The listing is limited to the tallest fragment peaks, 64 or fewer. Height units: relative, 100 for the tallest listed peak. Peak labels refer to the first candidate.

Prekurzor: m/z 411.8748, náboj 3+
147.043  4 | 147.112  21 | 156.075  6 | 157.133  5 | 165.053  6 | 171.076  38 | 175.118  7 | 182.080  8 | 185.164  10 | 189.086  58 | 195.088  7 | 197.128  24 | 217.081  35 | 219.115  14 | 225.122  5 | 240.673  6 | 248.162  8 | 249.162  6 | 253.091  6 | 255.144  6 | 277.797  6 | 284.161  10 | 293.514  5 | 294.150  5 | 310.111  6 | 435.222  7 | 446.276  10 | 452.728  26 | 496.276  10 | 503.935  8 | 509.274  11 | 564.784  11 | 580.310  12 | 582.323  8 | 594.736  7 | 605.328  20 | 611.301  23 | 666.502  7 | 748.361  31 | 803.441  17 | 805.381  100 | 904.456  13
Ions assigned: y1+ (175.118), a2+ (189.086), b2+ (217.081), y7++ (452.728), y8++ (509.274), y9-H2O++ (564.784), y6+ (748.361), y7+ (904.456)
Top candidate: SEIRNDRMGR (90%)
Mods: none; Formula: C47H84N20O17S; Theoretical neutral mass: 1232.6044 Da; Error: -1.5 ppm; Bond coverage: 4 of 9; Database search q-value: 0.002; Source protein: Zinc finger CCCH domain-containing protein 13 (ZC3H13, Q5T200); Measured neutral mass: 1232.603 Da; Residues whose order the peaks leave open: S1-E2, N5-G9

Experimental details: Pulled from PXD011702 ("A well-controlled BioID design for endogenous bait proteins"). Species sampled: Homo sapiens. The sample: strain: HCT116; material: cells; treatment: doxorubicin and biotin; dose: doxorubicin 1 µM; biotin 50 µM; time: 24 h; medium: McCoy's 5A with dialyzed FBS; extract: streptavidin enrichment of biotinylated proteins. For digestion, trypsin was used. These spectra were measured on Q Exactive. Multiply charged fragments may be listed at their singly charged m/z, since the data were charge-deconvoluted.